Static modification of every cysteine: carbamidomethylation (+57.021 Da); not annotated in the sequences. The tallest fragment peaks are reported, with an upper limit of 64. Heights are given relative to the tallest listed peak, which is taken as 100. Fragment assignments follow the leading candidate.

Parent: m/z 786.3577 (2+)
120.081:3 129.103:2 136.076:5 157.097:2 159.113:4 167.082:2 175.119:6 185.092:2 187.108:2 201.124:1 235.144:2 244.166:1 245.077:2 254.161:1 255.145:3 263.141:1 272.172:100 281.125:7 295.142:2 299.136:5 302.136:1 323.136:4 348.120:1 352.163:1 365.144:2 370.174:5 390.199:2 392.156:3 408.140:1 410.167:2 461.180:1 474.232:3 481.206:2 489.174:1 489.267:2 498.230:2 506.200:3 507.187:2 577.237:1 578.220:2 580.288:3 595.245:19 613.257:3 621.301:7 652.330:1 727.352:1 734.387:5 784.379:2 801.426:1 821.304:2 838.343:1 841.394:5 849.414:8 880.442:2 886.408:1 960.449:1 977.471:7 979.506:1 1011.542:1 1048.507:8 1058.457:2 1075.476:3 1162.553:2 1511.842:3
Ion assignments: 175.12: y(1), 272.17: y(2), 474.23: y(4), 621.30: y(5), 734.39: y(6), 849.41: y(7), 977.47: y(8), 1048.51: y(9), 1162.55: y(10), 323.14: b(3), 410.17: b(4), 595.25: b(6), 838.34: b(8), 254.16: y(2)-H2O, 255.15: y(2)-NH3, 370.17: y(3)-NH3, 960.45: y(8)-NH3, 392.16: b(4)-H2O, 506.20: b(5)-H2O, 507.19: b(5)-NH3, 577.24: b(6)-H2O, 578.22: b(6)-NH3, 821.30: b(8)-NH3, 295.14: a(3), 157.10: int(PS-CO), 167.08: int(PS-H2O), 185.09: int(PS), 281.13: int(NPS-H2O), 299.14: int(NPS), 498.23: int(PSNAQ), 613.26: int(PSNAQD), 120.08: immonium F
Top hit: (pyro)-QNPSNAQDLFSDPR
P(correct): 0.99
Modified residues: cyclisation to pyroglutamate on the N-terminus
Chemical formula: C66H98N20O25
Error: -0.2 ppm
Bonds covered: 10 of 13
Residues the ladder does not order: Q1-P3, S11-D12

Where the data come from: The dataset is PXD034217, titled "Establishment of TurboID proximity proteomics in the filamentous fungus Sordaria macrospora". This sample is of Sordaria macrospora origin. Recorded for this sample: material: mycelium; medium: Sordaria Westergaard's medium with 50 nM biotin and 40 mg/L arginine; time: 4 days growth; treatment: biotin boost 10 µM, 30 min; extract: biotin affinity purification (Strep-Tactin). The protease used was trypsin. Which instrument? Q Exactive HF. Peaks come from MaxQuant's processed lists, in which most multiply charged fragments are given as 1+.